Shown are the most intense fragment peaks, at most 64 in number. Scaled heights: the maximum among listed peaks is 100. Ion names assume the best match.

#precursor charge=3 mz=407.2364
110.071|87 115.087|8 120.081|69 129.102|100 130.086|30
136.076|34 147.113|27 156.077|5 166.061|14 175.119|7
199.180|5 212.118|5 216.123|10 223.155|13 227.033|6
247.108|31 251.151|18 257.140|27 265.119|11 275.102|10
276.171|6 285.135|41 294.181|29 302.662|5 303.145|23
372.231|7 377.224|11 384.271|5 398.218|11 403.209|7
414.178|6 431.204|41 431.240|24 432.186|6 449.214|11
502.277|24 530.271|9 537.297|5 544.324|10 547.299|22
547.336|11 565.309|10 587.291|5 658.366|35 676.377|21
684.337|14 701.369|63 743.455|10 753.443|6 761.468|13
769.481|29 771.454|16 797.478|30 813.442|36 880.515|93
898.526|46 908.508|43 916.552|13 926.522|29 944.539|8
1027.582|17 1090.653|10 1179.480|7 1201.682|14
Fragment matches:
129.10 y1-H2O
110.07 Imm-H
120.08 Imm-F
898.53 a7
908.51 b7-H2O
431.20 b3-H2O
285.14 int(HF)
658.37 b5-H2O
136.08 Imm-Y
130.09 y1-NH3
926.52 b7
294.18 y2
147.11 y1
257.14 int(HF-CO)
431.24 y3
676.38 b5
251.15 int(IH)
771.45 b6-H2O
223.16 int(IH-CO)
398.22 int(IHF)
449.21 b3
265.12 a2
547.34 int(YRVK)
216.12 y3^2
1090.65 y8
544.32 y4
275.10 b2-H2O
530.27 b4-H2O
276.17 y2-H2O
432.19 b3-NH3
537.30 b8^2
384.27 int(RVK)
Putative IDs: {"EYRVKIHFK": 0.99}
Modified residues: none
Intensity explained: 61%
Protein: Rho GDP-dissociation inhibitor 2 (ARHGDIB, P52566)
Residues: 106-114
Precursor neutral mass: 1218.687 Da

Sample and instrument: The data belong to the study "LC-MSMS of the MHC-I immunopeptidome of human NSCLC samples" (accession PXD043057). The biological source of the sample is Homo sapiens. Conditions of this sample: material: lung tumor tissue; clinical group: non-small cell lung carcinoma; extract: MHC class I immunoprecipitation (W6/32), eluted peptides. Enzyme: none (no digestion step). Tandem mass spectra were obtained on orbitrap.